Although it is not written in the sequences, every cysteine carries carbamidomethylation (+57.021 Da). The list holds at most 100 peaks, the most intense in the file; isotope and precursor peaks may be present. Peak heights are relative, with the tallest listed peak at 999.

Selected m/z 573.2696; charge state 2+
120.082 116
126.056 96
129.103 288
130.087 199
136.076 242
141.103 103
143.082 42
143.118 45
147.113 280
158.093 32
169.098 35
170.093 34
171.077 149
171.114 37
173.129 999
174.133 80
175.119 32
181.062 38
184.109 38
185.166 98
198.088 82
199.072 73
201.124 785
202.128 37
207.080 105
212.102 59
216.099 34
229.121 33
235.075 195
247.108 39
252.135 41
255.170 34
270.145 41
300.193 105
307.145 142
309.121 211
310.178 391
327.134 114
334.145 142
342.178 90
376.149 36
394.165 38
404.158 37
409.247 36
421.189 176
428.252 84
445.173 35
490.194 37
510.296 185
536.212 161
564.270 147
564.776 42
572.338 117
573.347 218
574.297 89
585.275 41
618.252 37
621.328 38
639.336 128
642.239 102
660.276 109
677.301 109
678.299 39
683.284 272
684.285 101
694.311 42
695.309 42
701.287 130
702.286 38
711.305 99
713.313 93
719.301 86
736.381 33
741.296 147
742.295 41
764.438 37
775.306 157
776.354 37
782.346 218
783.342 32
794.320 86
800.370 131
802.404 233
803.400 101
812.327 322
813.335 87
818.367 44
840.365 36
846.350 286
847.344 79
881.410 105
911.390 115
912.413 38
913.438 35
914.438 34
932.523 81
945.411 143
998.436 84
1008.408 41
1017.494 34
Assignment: SLVADM[Oxidation]GNHVS 99%
PTMs: oxidation on M6
Theoretical neutral mass: 1144.5183 Da
Intensity explained: 28%
Bond coverage: 5 of 10
Termini: one end was not made by the enzyme
Order not shown by the fragments: S1-L2, M6-N8, H9-S11
Fragment assignments: 173.13 a2 | 201.12 b2 | 846.35 y8 | 782.35 y8-CH4SO | 775.31 y7 | 945.41 y9 | 660.28 y6 | 300.19 b3 | 881.41 y9-CH4SO | 711.31 y7-CH4SO | 342.18 y3 | 174.13 a2 M+1 | 202.13 b2 M+1

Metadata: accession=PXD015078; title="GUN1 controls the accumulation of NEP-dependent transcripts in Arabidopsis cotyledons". The specimen is from Arabidopsis thaliana. The sample: strain: Col-0; genotype: wild type; material: seedlings (cotyledons); treatment: lincomycin; time: 6 days after sowing; extract: soluble protein fraction. Proteolysis was carried out with trypsin. The mass spectrometer was Q Exactive.